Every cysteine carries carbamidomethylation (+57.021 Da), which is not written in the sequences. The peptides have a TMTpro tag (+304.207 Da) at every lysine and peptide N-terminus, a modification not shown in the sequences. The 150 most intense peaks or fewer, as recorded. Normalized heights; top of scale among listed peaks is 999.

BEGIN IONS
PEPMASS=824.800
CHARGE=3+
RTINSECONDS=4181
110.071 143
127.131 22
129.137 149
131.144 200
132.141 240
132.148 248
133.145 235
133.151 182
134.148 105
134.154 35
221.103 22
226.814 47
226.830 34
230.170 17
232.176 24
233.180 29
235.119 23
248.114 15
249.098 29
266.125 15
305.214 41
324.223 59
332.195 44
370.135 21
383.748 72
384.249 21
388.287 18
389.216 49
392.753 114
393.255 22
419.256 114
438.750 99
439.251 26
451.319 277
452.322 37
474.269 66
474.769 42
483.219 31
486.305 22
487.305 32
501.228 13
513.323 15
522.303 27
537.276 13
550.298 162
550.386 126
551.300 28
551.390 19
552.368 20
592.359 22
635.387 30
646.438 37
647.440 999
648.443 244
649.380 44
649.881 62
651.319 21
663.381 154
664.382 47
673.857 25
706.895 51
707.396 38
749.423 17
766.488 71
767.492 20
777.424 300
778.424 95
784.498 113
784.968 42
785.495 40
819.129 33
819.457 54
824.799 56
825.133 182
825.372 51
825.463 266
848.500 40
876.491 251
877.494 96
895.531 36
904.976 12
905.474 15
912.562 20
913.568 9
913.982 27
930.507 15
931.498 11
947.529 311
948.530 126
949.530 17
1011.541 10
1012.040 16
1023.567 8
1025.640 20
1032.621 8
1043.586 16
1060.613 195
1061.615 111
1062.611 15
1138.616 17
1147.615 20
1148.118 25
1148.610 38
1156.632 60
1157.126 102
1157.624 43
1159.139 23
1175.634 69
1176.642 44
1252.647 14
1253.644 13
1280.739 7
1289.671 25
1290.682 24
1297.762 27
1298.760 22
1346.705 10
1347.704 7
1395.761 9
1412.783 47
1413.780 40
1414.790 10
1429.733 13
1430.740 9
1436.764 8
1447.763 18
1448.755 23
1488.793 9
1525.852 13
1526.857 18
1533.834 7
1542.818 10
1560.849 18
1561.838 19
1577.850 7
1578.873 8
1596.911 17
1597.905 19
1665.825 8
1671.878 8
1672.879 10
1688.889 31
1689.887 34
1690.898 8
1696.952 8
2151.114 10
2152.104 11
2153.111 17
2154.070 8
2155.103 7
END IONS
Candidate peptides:
- NMINVALN(deam)NGTLQHPVK (confident)
Modifications: deamidation on N8
Molecular formula: C96[13C]14H184N26[15N]4O31S
Calculated monoisotopic mass: 2471.3816 Da
Explained intensity: 78%
Cleavages seen: 16 of 16
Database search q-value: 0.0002
Matched peaks: 110.071 is immonium H | 127.131 is reporter | 129.137 is reporter | 131.144 is reporter | 132.141 is reporter | 132.148 is reporter | 133.145 is reporter | 133.151 is reporter | 134.148 is reporter | 134.154 is reporter | 235.119 is int(HP) | 266.125 is int(QH) | 305.214 is cleaved tag | 324.223 is y3++ | 392.753 is y4++ | 393.255 is y4++ iso1 | 419.256 is b1 | 451.319 is y1 | 452.322 is y1 iso1 | 513.323 is y6++ | 522.303 is a2 | 550.298 is b2 | 550.386 is y2 | 551.300 is b2 iso1 | 551.390 is y2 iso1 | 592.359 is y8++ | 635.387 is a3 | 647.440 is y3 | 648.443 is y3 iso1 | 649.380 is y9++ | 649.881 is y9++ iso1 | 663.381 is b3 | 664.382 is b3 iso1 | 706.895 is y10++ | 707.396 is y10++ iso1 | 749.423 is a4 | 766.488 is y4-H2O | 767.492 is y4-H2O iso1 | 777.424 is b4 | 778.424 is b4 iso1 | 784.498 is y4 | 785.495 is y4 iso1 | 819.129 is p-NH3+++ | 819.457 is p-NH3+++ iso1 | 824.799 is p+++ | 848.500 is a5 | 876.491 is b5 | 877.494 is b5 iso1 | 895.531 is y5-NH3 | 912.562 is y5 | 913.568 is y5 iso1 | 930.507 is b6-NH3 | 947.529 is b6 | 948.530 is b6 iso1 | 949.530 is b6 iso2 | 1011.541 is b16++ | 1012.040 is b16++ iso1 | 1025.640 is y6 | 1032.621 is a7 | 1043.586 is b7-NH3 | 1060.613 is b7 | 1061.615 is b7 iso1 | 1062.611 is b7 iso2 | 1175.634 is b8 | 1176.642 is b8 iso1 | 1289.671 is b9 | 1290.682 is b9 iso1 | 1297.762 is y9 | 1298.760 is y9 iso1 | 1346.705 is b10 | 1347.704 is b10 iso1 | 1395.761 is y10-NH3 | 1412.783 is y10 | 1413.780 is y10 iso1 | 1414.790 is y10 iso2 | 1429.733 is b11-H2O | 1430.740 is b11-H2O iso1 | 1447.763 is b11 | 1448.755 is b11 iso1 | 1525.852 is y11 | 1526.857 is y11 iso1 | 1542.818 is b12-H2O | 1596.911 is y12 | 1597.905 is y12 iso1 | 1671.878 is b13-NH3 | 1672.879 is b13-NH3 iso1 | 1688.889 is b13 | 1689.887 is b13 iso1 | 1690.898 is b13 iso2

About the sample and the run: Digestion was done with trypsin. Instrument used: Orbitrap Fusion Lumos.